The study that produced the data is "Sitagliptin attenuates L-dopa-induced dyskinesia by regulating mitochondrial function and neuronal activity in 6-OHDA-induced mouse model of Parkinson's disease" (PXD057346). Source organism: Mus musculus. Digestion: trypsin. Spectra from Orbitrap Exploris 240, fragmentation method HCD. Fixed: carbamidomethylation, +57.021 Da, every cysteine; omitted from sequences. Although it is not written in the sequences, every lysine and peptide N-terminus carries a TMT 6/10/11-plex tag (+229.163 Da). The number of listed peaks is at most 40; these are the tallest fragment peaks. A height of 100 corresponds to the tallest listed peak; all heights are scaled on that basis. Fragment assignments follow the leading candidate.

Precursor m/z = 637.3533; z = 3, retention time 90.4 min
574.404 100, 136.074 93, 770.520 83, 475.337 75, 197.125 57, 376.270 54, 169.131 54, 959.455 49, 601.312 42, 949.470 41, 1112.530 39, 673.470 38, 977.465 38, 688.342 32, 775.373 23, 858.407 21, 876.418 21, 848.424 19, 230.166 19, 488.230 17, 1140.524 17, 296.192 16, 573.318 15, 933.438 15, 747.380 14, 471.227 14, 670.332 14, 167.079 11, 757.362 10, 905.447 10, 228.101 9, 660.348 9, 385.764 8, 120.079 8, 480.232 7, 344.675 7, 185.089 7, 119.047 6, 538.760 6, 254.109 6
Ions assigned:
376.270: y1
475.337: y2
574.404: y3
673.470: y4
770.520: y5
385.764: y5 2+
488.230: b2
601.312: b3
688.342: b4
775.373: b5
876.418: b6
977.465: b7
1140.524: b8
670.332: b4-H2O
757.362: b5-H2O
858.407: b6-H2O
959.455: b7-H2O
573.318: a3
660.348: a4
747.380: a5
848.424: a6
949.470: a7
1112.530: a8
169.131: int. PV-CO
197.125: int. PV
296.192: int. PVV
136.074: imm Y
230.166: intact tag
Match: E[Dehydrated]M[Oxidation]LSSTTYPVVVK
Confidence: very likely, 90%
PTMs: dehydration on E1 and oxidation on M2; Theoretical neutral mass: 1909.0636 Da; Precursor error: -13.4 ppm; Matched intensity: 91%; Backbone bonds with an ion: 11 of 12; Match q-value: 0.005; Taxon: Mus musculus; Observed mass: 1909.038 Da